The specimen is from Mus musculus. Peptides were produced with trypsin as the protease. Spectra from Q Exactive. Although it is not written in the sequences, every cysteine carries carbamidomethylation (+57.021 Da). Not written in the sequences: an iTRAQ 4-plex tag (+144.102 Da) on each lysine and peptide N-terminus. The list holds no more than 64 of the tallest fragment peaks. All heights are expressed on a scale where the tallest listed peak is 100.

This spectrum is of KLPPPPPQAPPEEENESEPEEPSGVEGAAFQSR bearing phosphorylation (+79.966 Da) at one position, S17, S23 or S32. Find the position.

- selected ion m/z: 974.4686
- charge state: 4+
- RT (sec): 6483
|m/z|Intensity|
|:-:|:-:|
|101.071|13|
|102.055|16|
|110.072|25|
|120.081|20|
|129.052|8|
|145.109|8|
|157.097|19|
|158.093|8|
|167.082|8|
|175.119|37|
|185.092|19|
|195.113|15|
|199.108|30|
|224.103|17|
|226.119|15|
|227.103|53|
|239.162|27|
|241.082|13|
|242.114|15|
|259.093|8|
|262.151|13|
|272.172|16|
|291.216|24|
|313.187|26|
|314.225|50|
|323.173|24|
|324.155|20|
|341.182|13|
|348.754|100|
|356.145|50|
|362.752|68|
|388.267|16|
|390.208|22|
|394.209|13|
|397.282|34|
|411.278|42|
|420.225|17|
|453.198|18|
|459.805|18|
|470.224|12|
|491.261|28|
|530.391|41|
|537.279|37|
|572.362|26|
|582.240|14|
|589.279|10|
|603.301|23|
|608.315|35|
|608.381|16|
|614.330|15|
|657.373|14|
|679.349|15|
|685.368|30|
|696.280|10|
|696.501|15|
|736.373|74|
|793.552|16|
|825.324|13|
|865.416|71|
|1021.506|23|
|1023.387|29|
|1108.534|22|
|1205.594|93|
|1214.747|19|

S17 accounts for y12^2 at 603.301, y11 at 1108.534 and y12 at 1205.594, which S23 cannot do. The site that agrees with y7 at 736.373, y8 at 865.416 and y12 at 1205.594 is S17 and not S32. The site of modification is S17; the peptide is KLPPPPPQAPPEEENES[Phospho]EPEEPSGVEGAAFQSR.

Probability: 99%
Ion assignments: y1 175.12, y2 262.15, y3 390.21, y4 537.28, y5 608.32, y6 679.35, y7 736.37, y8 865.42, y10 1021.51, y11 1108.53, y12 1205.59, y12^2 603.30, b2 530.39, b3^2 314.23, b4^2 362.75, b5^2 411.28, b6^2 459.81, b8^2 572.36, b9 1214.75, y1-NH3 158.09, int(GV) 157.10, int(PS-H2O) 167.08, int(PS) 185.09, int(PP) 195.11, int(PE-CO) 199.11, int(PSG-H2O) 224.10, int(PQ) 226.12, int(PE) 227.10, int(EE-H2O) 241.08, int(PSG) 242.11, int(EE) 259.09, int(PPQ) 323.17, int(PPE) 324.16, int(PSGV) 341.18, int(PEE) 356.15, int(PPQA) 394.21, int(PPPQ) 420.23, int(PPEE) 453.20, int(PSGVE) 470.22, int(PPPQA) 491.26, int(PPEEE) 582.24, int(PPPPPQ) 614.33, int(PPEEEN) 696.28, immonium Q 101.07, immonium E 102.06, immonium F 120.08, whole tag 145.11